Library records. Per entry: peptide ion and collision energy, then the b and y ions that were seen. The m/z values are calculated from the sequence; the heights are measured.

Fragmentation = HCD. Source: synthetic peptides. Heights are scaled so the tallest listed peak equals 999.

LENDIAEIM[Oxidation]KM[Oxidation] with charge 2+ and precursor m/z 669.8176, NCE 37
166.053 -> I=250 (y1)
243.134 -> I=999 (b2)
294.148 -> I=899 (y2)
357.177 -> I=150 (b3)
441.184 -> I=559 (y3)
472.204 -> I=509 (b4)
554.268 -> I=260 (y4)
585.288 -> I=20 (b5)
656.325 -> I=50 (b6)
683.310 -> I=160 (y5)
754.347 -> I=350 (y6)
785.368 -> I=30 (b7)
867.431 -> I=90 (y7)
982.458 -> I=40 (y8)
1096.501 -> I=40 (y9)

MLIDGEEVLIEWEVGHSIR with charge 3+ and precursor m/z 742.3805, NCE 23
245.132 -> I=519 (b2)
358.216 -> I=90 (b3)
375.235 -> I=20 (y3)
473.243 -> I=50 (b4)
569.315 -> I=30 (y5)
613.320 -> I=10 (y10 2+)
659.307 -> I=10 (b6)
668.384 -> I=10 (y6)
669.862 -> I=20 (y11 2+)
719.396 -> I=30 (y12 2+)
783.917 -> I=60 (y13 2+)
797.426 -> I=10 (y7)
848.439 -> I=40 (y14 2+)
876.949 -> I=210 (y15 2+)
887.418 -> I=10 (b8)
925.953 -> I=20 (b16 2+)
934.463 -> I=619 (y16 2+)
983.506 -> I=30 (y8)
991.005 -> I=999 (y17 2+)
1000.502 -> I=50 (b9)
1047.547 -> I=120 (y18 2+)
1112.548 -> I=30 (y9)
1225.632 -> I=20 (y10)

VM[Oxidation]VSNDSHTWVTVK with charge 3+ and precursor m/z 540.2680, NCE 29
147.113 -> I=246 (y1)
246.181 -> I=91 (y2)
247.111 -> I=389 (b2)
346.180 -> I=39 (b3)
347.229 -> I=117 (y3)
435.745 -> I=39 (y7 2+)
443.690 -> I=26 (b8 2+)
446.297 -> I=65 (y4)
479.261 -> I=78 (y8 2+)
536.775 -> I=39 (y9 2+)
587.253 -> I=26 (b10 2+)
593.796 -> I=91 (y10 2+)
632.377 -> I=78 (y5)
636.788 -> I=13 (b11 2+)
637.312 -> I=532 (y11 2+)
686.846 -> I=999 (y12 2+)
733.424 -> I=169 (y6)
760.364 -> I=376 (y13 2+)
870.483 -> I=52 (y7)
957.515 -> I=39 (y8)
1072.542 -> I=26 (y9)
1186.585 -> I=13 (y10)
1273.617 -> I=52 (y11)

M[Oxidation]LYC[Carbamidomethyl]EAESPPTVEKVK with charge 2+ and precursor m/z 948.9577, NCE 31
147.113 -> I=20 (y1)
246.181 -> I=60 (y2)
261.127 -> I=410 (b2)
374.276 -> I=100 (y3)
424.190 -> I=519 (b3)
503.319 -> I=160 (y4)
584.221 -> I=50 (b4)
602.387 -> I=80 (y5)
703.435 -> I=20 (y6)
713.263 -> I=80 (b5)
737.366 -> I=80 (y13 2+)
784.300 -> I=80 (b6)
800.488 -> I=110 (y7)
818.898 -> I=150 (y14 2+)
875.440 -> I=10 (y15 2+)
897.540 -> I=999 (y8)
913.343 -> I=70 (b7)
984.572 -> I=539 (y9)
1000.375 -> I=50 (b8)
1113.615 -> I=280 (y10)
1184.652 -> I=380 (y11)
1313.695 -> I=220 (y12)
1473.725 -> I=240 (y13)
1636.789 -> I=80 (y14)

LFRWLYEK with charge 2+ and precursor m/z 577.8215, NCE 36
147.113 -> I=769 (y1)
261.160 -> I=80 (b2)
276.155 -> I=280 (y2)
302.174 -> I=40 (b4 2+)
358.716 -> I=30 (b5 2+)
417.261 -> I=519 (b3)
439.219 -> I=240 (y3)
521.279 -> I=70 (y7 2+)
552.303 -> I=60 (y4)
603.340 -> I=430 (b4)
716.424 -> I=999 (b5)
738.382 -> I=100 (y5)
879.488 -> I=739 (b6)
894.483 -> I=150 (y6)
1008.530 -> I=529 (b7)
1041.552 -> I=160 (y7)

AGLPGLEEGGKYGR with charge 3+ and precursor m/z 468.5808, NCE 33
129.066 -> I=40 (b2)
175.119 -> I=40 (y1)
232.140 -> I=60 (y2)
242.150 -> I=60 (b3)
290.664 -> I=20 (y5 2+)
319.174 -> I=110 (y6 2+)
383.696 -> I=80 (y7 2+)
395.204 -> I=170 (y3)
448.217 -> I=130 (y8 2+)
504.759 -> I=150 (y9 2+)
505.269 -> I=70 (b11 2+)
523.299 -> I=30 (y4)
533.270 -> I=609 (y10 2+)
580.320 -> I=80 (y5)
581.796 -> I=999 (y11 2+)
637.342 -> I=370 (y6)
638.351 -> I=90 (b7)
766.384 -> I=310 (y7)
767.393 -> I=90 (b8)
895.427 -> I=300 (y8)
1008.511 -> I=70 (y9)
1065.532 -> I=170 (y10)

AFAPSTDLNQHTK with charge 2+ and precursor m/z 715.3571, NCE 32
147.113 -> I=50 (y1)
219.113 -> I=819 (b2)
248.160 -> I=110 (y2)
290.150 -> I=140 (b3)
385.219 -> I=130 (y3)
478.743 -> I=60 (y8 2+)
513.278 -> I=80 (y4)
522.259 -> I=100 (y9 2+)
570.786 -> I=999 (y10 2+)
606.304 -> I=240 (y11 2+)
627.321 -> I=150 (y5)
740.405 -> I=170 (y6)
855.432 -> I=160 (y7)
956.480 -> I=260 (y8)
1043.512 -> I=390 (y9)
1140.564 -> I=629 (y10)
1211.601 -> I=110 (y11)

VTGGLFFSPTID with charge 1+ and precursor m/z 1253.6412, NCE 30
201.123 -> I=70 (b2)
247.129 -> I=140 (y2)
315.166 -> I=150 (b4)
428.250 -> I=170 (b5)
445.229 -> I=999 (y4)
532.261 -> I=380 (y5)
575.319 -> I=250 (b6)
722.387 -> I=120 (b7)
809.419 -> I=90 (b8)
826.398 -> I=50 (y7)

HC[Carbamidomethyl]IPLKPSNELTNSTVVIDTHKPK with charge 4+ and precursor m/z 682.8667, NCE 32
147.113 -> I=291 (y1)
244.166 -> I=583 (y2)
298.097 -> I=624 (b2)
305.687 -> I=83 (y5 2+)
372.261 -> I=208 (y3)
411.181 -> I=958 (b3)
419.743 -> I=166 (y7 2+)
464.243 -> I=83 (b12 3+)
469.277 -> I=250 (y8 2+)
509.319 -> I=125 (y4)
518.811 -> I=166 (y9 2+)
531.268 -> I=125 (b14 3+)
588.795 -> I=166 (b10 2+)
610.367 -> I=250 (y5)
621.318 -> I=583 (b5)
645.337 -> I=416 (b11 2+)
660.685 -> I=208 (y18 3+)
695.861 -> I=208 (b12 2+)
720.396 -> I=125 (y13 2+)
725.394 -> I=583 (y6)
749.413 -> I=208 (b6)
752.882 -> I=291 (b13 2+)
796.398 -> I=166 (b14 2+)
838.478 -> I=999 (y7)
846.922 -> I=291 (b15 2+)
937.547 -> I=749 (y8)
945.991 -> I=166 (b17 2+)
1036.615 -> I=250 (y9)

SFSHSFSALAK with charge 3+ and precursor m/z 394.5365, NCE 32
147.113 -> I=999 (y1)
218.150 -> I=909 (y2)
230.103 -> I=30 (b4 2+)
235.108 -> I=420 (b2)
322.140 -> I=120 (b3)
331.234 -> I=360 (y3)
402.271 -> I=250 (y4)
430.735 -> I=490 (y8 2+)
459.199 -> I=180 (b4)
474.251 -> I=230 (y9 2+)
489.303 -> I=380 (y5)
518.248 -> I=40 (b10 2+)
546.231 -> I=130 (b5)
547.785 -> I=40 (y10 2+)
636.372 -> I=240 (y6)
693.299 -> I=60 (b6)
723.404 -> I=759 (y7)
780.331 -> I=40 (b7)
851.368 -> I=20 (b8)
860.462 -> I=50 (y8)
947.495 -> I=20 (y9)

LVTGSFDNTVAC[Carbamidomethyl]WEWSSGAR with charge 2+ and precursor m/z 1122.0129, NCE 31
175.119 -> I=100 (y1)
213.160 -> I=230 (b2)
246.156 -> I=10 (y2)
303.178 -> I=100 (y3)
314.207 -> I=50 (b3)
371.229 -> I=20 (b4)
390.210 -> I=150 (y4)
458.261 -> I=40 (b5)
477.242 -> I=390 (y5)
605.329 -> I=10 (b6)
663.321 -> I=430 (y6)
720.356 -> I=50 (b7)
792.363 -> I=350 (y7)
834.399 -> I=50 (b8)
935.447 -> I=40 (b9)
978.443 -> I=300 (y8)
1105.552 -> I=20 (b11)
1138.474 -> I=460 (y9)
1209.511 -> I=999 (y10)
1308.579 -> I=330 (y11)
1409.627 -> I=160 (y12)
1523.670 -> I=110 (y13)
1638.697 -> I=80 (y14)
1785.765 -> I=20 (y15)